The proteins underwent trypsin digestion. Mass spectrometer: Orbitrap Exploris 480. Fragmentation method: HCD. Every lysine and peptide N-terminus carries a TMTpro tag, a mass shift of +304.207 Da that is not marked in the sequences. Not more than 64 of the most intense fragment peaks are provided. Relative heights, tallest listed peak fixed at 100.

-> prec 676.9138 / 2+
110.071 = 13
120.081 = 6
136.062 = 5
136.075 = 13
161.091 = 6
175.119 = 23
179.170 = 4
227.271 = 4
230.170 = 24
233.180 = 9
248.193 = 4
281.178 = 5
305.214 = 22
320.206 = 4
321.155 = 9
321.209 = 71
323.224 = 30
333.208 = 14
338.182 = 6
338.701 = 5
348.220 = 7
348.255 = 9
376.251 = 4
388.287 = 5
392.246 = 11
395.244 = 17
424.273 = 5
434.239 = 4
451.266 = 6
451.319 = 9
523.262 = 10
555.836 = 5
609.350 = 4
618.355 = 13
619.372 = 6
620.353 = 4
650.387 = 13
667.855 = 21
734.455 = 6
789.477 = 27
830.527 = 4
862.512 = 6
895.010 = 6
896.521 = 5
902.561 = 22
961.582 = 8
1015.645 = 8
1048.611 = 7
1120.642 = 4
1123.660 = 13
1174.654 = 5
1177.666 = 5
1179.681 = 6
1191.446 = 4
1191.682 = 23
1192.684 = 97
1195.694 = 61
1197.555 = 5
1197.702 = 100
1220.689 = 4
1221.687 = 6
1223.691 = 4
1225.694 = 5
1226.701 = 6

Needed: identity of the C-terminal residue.
Arginine, symbol R.

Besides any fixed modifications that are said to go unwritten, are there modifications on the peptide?
No, nothing to report.

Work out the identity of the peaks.
789.477 b5, 175.119 y1, 902.561 b6, 305.214 whole tag, 136.075 imm. Y, 392.246 b1, 321.155 y2-NH3, 1015.645 b7, 961.582 y8, 451.266 y3, 619.372 b3, 734.455 y6, 862.512 y7, 338.182 y2, 434.239 y3-NH3

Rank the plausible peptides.
SVQGIIIYR
Posterior probability: 0.99

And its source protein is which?
ADP/ATP translocase 1 (SLC25A4, P12235), residues 180 to 188 (not unique: other genes encoding it, 2).

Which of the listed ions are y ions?
y1, y2, y3, y6, y7 and y8.

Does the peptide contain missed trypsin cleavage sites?
None were missed.